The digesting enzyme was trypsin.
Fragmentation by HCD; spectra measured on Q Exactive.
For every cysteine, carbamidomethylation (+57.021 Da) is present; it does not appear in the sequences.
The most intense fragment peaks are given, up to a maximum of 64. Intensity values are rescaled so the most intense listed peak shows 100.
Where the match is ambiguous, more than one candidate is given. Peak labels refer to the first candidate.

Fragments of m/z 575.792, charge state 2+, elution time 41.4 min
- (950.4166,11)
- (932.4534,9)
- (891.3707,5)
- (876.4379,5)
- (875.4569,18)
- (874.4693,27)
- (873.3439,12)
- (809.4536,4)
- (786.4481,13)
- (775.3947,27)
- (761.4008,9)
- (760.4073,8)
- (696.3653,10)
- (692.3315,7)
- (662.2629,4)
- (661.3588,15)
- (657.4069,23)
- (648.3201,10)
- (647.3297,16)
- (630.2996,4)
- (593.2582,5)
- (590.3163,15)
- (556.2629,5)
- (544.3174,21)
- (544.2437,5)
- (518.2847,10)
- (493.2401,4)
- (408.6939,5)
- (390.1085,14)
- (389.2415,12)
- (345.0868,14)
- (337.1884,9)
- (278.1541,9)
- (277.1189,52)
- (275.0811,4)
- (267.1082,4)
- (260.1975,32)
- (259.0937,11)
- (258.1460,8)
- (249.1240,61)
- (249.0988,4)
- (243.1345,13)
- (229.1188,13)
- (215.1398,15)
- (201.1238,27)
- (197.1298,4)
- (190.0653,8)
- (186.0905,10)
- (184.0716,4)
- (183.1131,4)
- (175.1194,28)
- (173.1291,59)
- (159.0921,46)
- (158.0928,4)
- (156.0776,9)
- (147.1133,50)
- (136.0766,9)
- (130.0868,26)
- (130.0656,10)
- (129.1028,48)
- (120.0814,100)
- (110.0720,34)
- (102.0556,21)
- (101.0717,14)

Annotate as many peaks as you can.
y1 +K	147.11
y3 +LE	389.24
y5 +SN	590.32
y6 +A	661.36
y7 +N	775.39
y8 +V	874.47
b2 +FE	277.12
y1-18	129.10
y1-17	130.09
y2-18	258.15
b5-17	544.24
a2	249.12
Imm-E	102.06
Imm-F	120.08

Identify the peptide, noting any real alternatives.
FEVNASNLEK (confident, 99%)

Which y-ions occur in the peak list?
y1, y3, y5, y6, y7 and y8.

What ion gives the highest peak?
The ion observed at m/z 120.0814 is Imm-F. It represents the immonium ion of phenylalanine.

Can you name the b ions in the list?
b2.

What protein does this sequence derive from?
Leucine--tRNA ligase, cytoplasmic (LARS1, Q9P2J5), residues 30 to 39.